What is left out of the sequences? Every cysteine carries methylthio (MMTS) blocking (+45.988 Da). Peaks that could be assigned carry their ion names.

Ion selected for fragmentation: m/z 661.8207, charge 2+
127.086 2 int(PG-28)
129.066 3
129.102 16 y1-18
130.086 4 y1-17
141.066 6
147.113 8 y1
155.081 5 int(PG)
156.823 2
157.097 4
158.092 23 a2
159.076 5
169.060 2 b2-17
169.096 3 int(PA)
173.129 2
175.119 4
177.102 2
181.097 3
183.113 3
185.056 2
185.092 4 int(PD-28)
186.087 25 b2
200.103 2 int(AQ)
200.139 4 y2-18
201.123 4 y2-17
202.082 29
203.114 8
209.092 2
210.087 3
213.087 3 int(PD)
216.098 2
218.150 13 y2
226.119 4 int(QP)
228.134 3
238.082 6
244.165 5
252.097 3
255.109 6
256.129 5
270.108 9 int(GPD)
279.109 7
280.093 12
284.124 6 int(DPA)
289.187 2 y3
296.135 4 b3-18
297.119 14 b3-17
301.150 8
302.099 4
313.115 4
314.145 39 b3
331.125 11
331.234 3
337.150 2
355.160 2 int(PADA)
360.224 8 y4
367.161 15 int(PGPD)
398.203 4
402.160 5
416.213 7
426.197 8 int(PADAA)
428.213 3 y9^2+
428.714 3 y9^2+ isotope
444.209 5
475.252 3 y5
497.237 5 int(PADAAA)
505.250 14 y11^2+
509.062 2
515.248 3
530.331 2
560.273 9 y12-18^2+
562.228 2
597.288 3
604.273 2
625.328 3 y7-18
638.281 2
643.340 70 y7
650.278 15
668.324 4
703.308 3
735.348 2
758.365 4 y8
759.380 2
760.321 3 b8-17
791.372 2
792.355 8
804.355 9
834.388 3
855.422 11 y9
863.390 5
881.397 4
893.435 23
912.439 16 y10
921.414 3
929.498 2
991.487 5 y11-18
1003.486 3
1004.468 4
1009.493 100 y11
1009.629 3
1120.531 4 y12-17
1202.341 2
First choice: NAQPGPDPADAAAK
Posterior probability: 99%
PTMs: none; Calculated mass: 1321.6262 Da; Bond coverage: 11 of 13; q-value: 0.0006; From protein: Transmembrane protein 135 N-terminal domain-containing protein (AXG93_4461s1160, A0A176WPV3); Taxon: Marchantia polymorpha; Stretches of unproven order: N1-A2, P8-A9

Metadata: The biological source of the sample is Marchantia polymorpha. Enzymatic digestion was performed using trypsin. Instrument and fragmentation method: Orbitrap Exploris 480, HCD.